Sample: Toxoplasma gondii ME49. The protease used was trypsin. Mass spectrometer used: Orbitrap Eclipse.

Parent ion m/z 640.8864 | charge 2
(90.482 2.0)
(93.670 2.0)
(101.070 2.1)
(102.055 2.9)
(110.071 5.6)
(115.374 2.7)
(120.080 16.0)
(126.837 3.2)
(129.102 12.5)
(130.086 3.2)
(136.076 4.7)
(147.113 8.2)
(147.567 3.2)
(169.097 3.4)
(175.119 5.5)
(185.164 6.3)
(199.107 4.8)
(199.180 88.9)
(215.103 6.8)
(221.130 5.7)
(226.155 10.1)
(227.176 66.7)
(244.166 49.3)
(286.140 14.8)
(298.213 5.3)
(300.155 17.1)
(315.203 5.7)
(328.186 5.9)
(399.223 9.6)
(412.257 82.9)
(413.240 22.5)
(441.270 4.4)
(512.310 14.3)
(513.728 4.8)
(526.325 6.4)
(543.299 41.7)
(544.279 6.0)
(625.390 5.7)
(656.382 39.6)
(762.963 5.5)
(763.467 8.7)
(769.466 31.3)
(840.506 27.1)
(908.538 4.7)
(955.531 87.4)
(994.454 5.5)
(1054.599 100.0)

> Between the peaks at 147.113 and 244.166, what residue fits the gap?
Spacing 97.053 -> proline (P), residue mass 97.053.

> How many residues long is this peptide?
12 residues in total.

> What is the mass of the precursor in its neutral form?
The value is 1279.758 Da, the product of (m/z − 1.00728) and 2.

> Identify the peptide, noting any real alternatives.
#1 LLVDALLMPAPK (near certain, 99%)

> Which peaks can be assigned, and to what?
129.10  y1-18
130.09  y1-17
147.11  y1
169.10  int(PA)
199.18  a2
215.10  int(VD)
226.16  y2-18
227.18  b2
244.17  y2
286.14  int(VDA)
298.21  int(ALL)
300.16  int(DAL)
315.20  y3
328.19  int(LVD)
399.22  int(LVDA)
412.26  y4
413.24  int(DALL)
441.27  b4
512.31  b5
543.30  y5
625.39  b6
656.38  y6
769.47  y7
840.51  y8
955.53  y9
1054.60  y10

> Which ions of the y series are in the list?
y1, y2, y3, y4, y5, y6, y7, y8, y9 and y10.

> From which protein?
AP2 domain transcription factor AP2X-4 (AP2X4, S8GEQ8), residues 434 to 445.